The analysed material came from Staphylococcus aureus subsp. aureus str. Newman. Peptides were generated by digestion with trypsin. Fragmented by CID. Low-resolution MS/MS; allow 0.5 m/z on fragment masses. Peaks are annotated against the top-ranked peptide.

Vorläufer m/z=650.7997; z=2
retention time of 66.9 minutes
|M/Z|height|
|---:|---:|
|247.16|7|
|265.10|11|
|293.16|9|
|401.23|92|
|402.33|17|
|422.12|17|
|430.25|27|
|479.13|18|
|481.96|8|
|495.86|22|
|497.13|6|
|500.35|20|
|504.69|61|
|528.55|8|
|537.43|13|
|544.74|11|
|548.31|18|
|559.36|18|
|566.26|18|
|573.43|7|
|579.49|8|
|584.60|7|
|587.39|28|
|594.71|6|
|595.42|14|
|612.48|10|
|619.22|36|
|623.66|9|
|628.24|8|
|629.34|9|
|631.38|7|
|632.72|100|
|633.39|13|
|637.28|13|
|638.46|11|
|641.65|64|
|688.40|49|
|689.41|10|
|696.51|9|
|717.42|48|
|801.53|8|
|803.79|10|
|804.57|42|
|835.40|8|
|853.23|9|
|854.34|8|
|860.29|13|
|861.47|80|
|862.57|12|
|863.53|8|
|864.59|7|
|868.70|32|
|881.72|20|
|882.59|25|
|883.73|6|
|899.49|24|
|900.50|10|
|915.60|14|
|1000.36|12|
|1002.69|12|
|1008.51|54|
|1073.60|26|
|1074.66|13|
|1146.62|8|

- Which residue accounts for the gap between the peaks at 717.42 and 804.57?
  The spacing comes out at 87.15. That corresponds to serine (S), residue mass 87.03.

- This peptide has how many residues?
  The peptide has 11 residues.

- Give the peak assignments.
  430.25 (y3+ +FQK(+8.01)), 559.36 (y4+ +E), 717.42 (y6+ +AS), 804.57 (y7+ +S), 861.47 (y8+ +G), 1008.51 (y9+ +F), 504.69 (y9++), 293.16 (b2+ +EY), 497.13 (b4+ +FG), 1146.62 (b10+), 628.24 (y5-H2O+), 629.34 (y5-NH3+), 422.12 (b3-H2O+), 566.26 (b5-H2O+), 637.28 (b6-H2O+), 1000.36 (b9-H2O+), 265.10 (a2+), 641.65 (p-H2O++), 862.57 (y8+ isotope)

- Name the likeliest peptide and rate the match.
  EYFGSASEFQK(+8.01)
Conf.: 99%

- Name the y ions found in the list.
  y3, y4, y6, y7, y8 and y9.

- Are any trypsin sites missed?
  No site was missed.

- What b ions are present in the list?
  b2, b4 and b10.

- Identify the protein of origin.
  GMP reductase (guaC, A6QGN9), residues 252 to 262.